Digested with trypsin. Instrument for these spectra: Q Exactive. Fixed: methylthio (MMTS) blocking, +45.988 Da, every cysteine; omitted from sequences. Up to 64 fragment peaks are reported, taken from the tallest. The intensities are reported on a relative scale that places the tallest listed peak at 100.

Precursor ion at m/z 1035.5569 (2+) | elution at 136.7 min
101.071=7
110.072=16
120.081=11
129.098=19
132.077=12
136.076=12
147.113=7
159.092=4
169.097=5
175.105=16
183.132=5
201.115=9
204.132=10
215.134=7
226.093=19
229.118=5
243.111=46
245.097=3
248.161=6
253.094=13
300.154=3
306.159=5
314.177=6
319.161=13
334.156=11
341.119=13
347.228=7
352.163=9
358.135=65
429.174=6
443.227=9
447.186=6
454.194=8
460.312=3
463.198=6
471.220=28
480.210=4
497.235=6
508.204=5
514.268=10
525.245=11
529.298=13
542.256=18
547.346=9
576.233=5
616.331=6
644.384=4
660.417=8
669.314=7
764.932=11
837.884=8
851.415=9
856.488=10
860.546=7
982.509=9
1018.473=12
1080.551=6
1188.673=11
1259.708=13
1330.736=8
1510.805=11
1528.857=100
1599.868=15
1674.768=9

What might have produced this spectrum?
1. NQDLAPTAAEQASILSLVTK: confident, 99%

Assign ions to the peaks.
1528.857: y15 | 358.135: b3 | 243.111: b2 | 471.220: b4 | 542.256: b5 | 1259.708: y12 | 764.932: y15++ | 1188.673: y11 | 443.227: a4 | 547.346: y5 | 454.194: b4-NH3 | 860.546: y8 | 101.071: imm. Q | 147.113: y1 | 347.228: y3 | 248.161: y2 | 229.118: internal DL | 169.097: internal AP | 300.154: internal DLA | 460.312: y4